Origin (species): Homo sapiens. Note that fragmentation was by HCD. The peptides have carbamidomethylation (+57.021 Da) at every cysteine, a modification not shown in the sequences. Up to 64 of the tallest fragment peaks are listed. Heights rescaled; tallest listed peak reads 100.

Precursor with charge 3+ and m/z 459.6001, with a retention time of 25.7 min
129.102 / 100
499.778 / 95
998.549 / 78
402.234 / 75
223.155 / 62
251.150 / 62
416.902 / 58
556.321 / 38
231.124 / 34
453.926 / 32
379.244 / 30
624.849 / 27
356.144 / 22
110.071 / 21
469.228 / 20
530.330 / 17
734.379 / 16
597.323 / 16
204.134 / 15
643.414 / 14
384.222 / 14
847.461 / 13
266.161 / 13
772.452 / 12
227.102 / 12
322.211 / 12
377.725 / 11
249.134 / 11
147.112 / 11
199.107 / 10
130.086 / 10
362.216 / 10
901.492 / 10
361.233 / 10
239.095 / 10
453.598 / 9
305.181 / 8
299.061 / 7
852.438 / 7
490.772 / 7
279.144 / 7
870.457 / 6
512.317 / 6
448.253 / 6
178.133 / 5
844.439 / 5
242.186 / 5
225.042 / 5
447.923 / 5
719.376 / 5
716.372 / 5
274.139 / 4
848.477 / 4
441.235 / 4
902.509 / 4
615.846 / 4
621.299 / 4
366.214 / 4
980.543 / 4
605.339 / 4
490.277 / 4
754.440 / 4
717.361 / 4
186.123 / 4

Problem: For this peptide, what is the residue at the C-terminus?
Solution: Lysine, symbol K.

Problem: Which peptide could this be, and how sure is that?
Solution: KHIPEELKPTGK (firm)

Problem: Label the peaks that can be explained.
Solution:
- 110.071: Imm-H
- 129.102: y1-H2O
- 130.086: y1-NH3
- 147.112: y1
- 186.123: y2-H2O
- 199.107: PT internal
- 204.134: y2
- 223.155: HI-CO internal
- 227.102: PE internal
- 242.186: LK internal
- 249.134: b2-NH3
- 251.150: HI internal
- 266.161: b2
- 305.181: y3
- 322.211: y6^2
- 356.144: PEE internal
- 361.233: b3-H2O
- 362.216: b3-NH3
- 377.725: y7-H2O^2
- 379.244: b3
- 384.222: y4-H2O
- 402.234: y4
- 416.902: y11^3
- 453.598: precursor-H2O^3
- 453.926: precursor-NH3^3
- 469.228: IPEE internal
- 490.772: y9-H2O^2
- 499.778: y9^2
- 512.317: y5-H2O
- 530.330: y5
- 556.321: y10^2
- 597.323: PEELK internal
- 605.339: b5
- 615.846: b11^2
- 624.849: y11^2
- 643.414: y6
- 716.372: b6-H2O
- 717.361: b6-NH3
- 734.379: b6
- 754.440: y7-H2O
- 772.452: y7
- 847.461: b7
- 901.492: y8
- 980.543: y9-H2O
- 998.549: y9